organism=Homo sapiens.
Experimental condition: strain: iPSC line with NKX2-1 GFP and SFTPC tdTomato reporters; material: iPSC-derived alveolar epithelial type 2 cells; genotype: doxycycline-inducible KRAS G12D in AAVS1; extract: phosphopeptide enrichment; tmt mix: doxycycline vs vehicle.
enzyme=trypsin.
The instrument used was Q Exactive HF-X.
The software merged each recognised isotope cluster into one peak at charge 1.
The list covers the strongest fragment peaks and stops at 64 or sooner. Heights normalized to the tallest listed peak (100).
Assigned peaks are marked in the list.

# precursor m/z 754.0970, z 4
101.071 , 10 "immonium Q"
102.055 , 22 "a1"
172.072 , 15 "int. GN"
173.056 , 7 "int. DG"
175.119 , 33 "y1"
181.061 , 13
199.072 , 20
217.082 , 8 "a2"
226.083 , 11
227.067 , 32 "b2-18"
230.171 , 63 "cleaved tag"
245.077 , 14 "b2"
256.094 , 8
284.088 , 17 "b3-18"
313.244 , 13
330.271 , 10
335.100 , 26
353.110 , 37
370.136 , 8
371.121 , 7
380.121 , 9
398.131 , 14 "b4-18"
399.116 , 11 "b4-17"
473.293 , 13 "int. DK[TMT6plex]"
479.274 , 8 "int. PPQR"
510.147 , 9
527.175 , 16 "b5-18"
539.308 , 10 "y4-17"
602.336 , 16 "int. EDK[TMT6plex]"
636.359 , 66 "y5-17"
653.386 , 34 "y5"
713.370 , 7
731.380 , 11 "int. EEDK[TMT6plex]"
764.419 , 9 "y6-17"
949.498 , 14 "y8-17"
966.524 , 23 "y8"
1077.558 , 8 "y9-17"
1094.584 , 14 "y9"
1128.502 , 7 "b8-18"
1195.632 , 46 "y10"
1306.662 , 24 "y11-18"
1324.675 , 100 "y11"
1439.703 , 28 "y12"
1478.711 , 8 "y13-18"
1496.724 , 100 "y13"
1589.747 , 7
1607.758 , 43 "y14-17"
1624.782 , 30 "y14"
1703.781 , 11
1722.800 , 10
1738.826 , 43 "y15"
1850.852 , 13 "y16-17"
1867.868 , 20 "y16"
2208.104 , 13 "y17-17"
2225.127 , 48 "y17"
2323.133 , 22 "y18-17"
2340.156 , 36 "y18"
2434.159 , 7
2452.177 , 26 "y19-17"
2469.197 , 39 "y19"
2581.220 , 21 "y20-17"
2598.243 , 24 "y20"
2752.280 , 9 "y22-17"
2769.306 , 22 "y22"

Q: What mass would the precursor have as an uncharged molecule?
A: Take the m/z, subtract 1.00728, multiply what remains by 4, and you get 3012.359 Da.

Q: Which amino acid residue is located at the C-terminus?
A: R (arginine).

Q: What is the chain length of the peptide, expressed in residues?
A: It has 24 residues.

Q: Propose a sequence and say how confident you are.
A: EDGNEEDK[TMT6plex]ENQGDETQGQQPPQRR
Confidence: firm